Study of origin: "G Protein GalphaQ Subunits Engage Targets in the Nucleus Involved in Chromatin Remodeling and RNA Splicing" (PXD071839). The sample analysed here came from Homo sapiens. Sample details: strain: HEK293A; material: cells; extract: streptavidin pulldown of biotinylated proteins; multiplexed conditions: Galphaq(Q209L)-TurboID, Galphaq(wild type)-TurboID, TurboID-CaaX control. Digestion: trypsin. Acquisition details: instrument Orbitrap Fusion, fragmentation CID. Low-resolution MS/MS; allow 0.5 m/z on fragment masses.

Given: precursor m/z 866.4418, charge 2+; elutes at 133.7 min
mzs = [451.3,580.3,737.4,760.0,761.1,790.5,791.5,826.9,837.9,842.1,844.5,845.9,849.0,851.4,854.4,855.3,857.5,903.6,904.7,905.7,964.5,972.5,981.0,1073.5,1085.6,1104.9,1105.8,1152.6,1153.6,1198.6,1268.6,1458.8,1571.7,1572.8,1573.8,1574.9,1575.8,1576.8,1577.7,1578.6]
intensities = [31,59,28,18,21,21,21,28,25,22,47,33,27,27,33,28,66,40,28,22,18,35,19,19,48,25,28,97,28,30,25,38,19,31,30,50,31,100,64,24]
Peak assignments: 580.3 = b2 | 844.5 = b4 | 857.5 = p-H2O²⁺ | 972.5 = b5 | 1085.6 = b6 | 1152.6 = y9 | 1153.6 = y9+i | 1198.6 = b7 | 1458.8 = b9
Ranking:
  [TMTpro]-C[Carbamidomethyl]DTYQLIMEVR (confidence 0.99)
Formula: C68[13C]7H123N17[15N]2O23S2
Matched intensity: 32%
Bond coverage: 6 of 10
Protein match: Desmocollin-1 (DSC1, Q08554)
Order taken from the database: C1-D2, T3-Y4, M8-E9, V10-R11